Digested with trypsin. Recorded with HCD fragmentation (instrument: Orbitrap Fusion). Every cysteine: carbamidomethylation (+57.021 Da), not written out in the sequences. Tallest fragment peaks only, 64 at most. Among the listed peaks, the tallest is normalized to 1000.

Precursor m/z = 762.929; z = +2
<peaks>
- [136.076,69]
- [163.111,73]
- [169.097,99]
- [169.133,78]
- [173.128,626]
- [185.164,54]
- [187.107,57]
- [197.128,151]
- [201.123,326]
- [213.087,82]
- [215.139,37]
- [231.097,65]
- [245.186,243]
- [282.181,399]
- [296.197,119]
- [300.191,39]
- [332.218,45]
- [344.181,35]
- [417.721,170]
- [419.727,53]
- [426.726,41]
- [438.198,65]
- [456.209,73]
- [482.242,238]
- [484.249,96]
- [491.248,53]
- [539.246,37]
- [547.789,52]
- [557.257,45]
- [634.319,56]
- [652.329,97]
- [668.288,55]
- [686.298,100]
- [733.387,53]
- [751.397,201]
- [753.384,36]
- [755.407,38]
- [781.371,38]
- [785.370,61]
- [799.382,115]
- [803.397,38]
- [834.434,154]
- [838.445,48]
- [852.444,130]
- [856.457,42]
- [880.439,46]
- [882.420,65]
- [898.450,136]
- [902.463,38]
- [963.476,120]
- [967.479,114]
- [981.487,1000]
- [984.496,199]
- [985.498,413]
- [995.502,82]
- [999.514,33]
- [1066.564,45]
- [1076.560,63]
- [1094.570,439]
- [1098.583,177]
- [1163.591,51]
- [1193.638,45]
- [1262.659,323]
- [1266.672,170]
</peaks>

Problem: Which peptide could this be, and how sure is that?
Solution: VPVPDGSVTELVSIL, probability 0.98

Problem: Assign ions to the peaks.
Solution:
| m/z | ion |
|---|---|
| 245.186 | y2 |
| 332.218 | y3 |
| 197.128 | b2 |
| 296.197 | b3 |
| 652.329 | b7 |
| 751.397 | b8 |
| 852.444 | b9 |
| 981.487 | b10 |
| 1094.570 | b11 |
| 1193.638 | b12 |
| 634.319 | b7-H2O |
| 733.387 | b8-H2O |
| 834.434 | b9-H2O |
| 963.476 | b10-H2O |
| 1076.560 | b11-H2O |
| 1262.659 | b13-H2O |
| 169.133 | a2 |
| 282.181 | internal LVS-H2O |
| 300.191 | internal LVS |
| 344.181 | internal TEL |
| 456.209 | internal PDGSV |
| 557.257 | internal PDGSVT |

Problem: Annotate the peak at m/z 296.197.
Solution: The ion b3 gives the peak at m/z 296.197; it corresponds to the first 3 residues (VPV), charge 1+.

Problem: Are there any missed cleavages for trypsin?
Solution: None.

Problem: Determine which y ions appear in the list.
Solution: y2 and y3.